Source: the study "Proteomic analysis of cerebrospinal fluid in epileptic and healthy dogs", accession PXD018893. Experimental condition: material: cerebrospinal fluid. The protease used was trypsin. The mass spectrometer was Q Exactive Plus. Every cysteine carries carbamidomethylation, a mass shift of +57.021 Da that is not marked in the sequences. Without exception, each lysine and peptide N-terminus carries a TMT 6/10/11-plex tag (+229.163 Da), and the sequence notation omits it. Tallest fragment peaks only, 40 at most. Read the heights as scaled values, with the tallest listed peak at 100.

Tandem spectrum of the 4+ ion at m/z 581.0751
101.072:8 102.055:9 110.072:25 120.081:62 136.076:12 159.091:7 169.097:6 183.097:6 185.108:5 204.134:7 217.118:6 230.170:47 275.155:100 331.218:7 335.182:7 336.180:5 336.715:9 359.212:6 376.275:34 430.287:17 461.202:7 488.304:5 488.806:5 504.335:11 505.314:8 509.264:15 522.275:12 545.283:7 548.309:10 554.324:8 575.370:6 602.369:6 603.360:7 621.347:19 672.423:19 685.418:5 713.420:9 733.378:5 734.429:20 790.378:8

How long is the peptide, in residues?
16 amino acid residues.

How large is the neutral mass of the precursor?
It comes to 2320.271 Da, via (m/z − 1.00728) × 4.

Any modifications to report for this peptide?
No.

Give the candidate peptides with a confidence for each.
EYVLPSFEVQVEPAQK
How sure: 99%

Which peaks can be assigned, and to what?
376.275 → y1
504.335 → y2
575.370 → y3
672.423 → y4
336.715 → y4++
359.212 → b1
522.275 → b2
621.347 → b3
734.429 → b4
331.218 → a1
461.202 → int PSFE
101.072 → immonium Q
102.055 → immonium E
120.081 → immonium F
136.076 → immonium Y
230.170 → intact tag

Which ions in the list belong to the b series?
b1, b2, b3 and b4.

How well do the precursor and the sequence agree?
Calculated m/z 581.0753 implies an error of -0.3 ppm.